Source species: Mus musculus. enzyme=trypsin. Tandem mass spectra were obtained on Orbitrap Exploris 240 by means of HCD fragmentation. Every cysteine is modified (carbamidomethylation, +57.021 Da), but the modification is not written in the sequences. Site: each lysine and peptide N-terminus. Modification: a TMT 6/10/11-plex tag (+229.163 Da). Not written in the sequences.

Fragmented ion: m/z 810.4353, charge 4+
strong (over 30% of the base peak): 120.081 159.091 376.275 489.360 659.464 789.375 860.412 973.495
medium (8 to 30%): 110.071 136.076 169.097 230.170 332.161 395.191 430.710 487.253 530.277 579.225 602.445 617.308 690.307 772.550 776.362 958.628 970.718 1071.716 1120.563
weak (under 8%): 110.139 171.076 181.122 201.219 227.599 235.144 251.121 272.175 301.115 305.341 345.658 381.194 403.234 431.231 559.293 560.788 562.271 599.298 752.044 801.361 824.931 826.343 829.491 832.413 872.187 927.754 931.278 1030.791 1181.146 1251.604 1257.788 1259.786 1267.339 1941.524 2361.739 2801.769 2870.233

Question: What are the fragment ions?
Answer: imm(F) at 120.081, imm(Y) at 136.076, imm(W) at 159.091, PA internal at 169.097, whole tag at 230.170, GNE internal at 301.115, PAY internal at 332.161, y1 at 376.275, PAYV internal at 431.231, y2 at 489.360, b3 at 530.277, y3 at 602.445, PAYVW internal at 617.308, y4 at 659.464, b4 at 690.307, y5 at 772.550, b5 at 789.375, a6 at 832.413, b6 at 860.412, y6 at 958.628, b7 at 973.495, y7 at 1071.716, b8 at 1120.563, y18-H2O++ at 1181.146, b9 at 1251.604, y8 at 1257.788

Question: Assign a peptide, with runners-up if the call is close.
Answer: QGDCVALFMGNEPAYVWIWLGLLK (0.99)

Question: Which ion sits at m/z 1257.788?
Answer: The peak at m/z 1257.788 is assigned to y8, which represents the last 8 residues (WIWLGLLK), charge 1+.

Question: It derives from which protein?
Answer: Long-chain fatty acid transport protein 2 (Slc27a2, O35488), residues 103 to 126.

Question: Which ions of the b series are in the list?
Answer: b3, b4, b5, b6, b7, b8 and b9.